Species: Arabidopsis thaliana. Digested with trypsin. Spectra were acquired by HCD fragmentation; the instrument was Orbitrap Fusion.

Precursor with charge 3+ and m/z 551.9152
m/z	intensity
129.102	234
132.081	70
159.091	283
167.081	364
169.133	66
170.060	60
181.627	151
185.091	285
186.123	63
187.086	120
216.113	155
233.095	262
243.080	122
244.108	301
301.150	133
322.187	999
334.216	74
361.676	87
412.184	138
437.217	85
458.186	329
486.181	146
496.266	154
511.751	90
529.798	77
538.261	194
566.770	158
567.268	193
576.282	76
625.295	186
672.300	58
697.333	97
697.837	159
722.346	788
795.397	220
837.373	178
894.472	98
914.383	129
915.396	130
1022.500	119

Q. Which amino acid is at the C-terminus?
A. R = arginine.

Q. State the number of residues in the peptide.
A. Residues: 14.

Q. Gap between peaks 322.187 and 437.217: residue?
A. The spacing of 115.030 matches aspartate (D), whose residue mass is 115.027.

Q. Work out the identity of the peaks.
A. y2 322.187 | y3 437.217 | y4 538.261 | y5 625.295 | y6 722.346 | y6(2+) 361.676 | y7 837.373 | y9 1022.500 | y9(2+) 511.751 | y12(2+) 697.333 | y10-18(2+) 566.770 | y10-17(2+) 567.268 | b2-18 243.080 | b4-18 486.181 | b8-18 914.383 | b8-17(2+) 458.186 | a2 233.095 | internal PS-18 167.081 | internal PS 185.091 | internal GK 186.123 | internal GW-28 216.113 | internal GW 244.108 | internal GKD 301.150 | imm. W 159.091 | y12(2+) isotope 697.837

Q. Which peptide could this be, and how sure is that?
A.
- EMGWQGKDPSTDFR - 99%

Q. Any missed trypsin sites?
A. The peptide has 1, after K7.

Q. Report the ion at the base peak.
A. At m/z 322.187 the ion is y2, which denotes the last 2 residues (FR), charge 1+.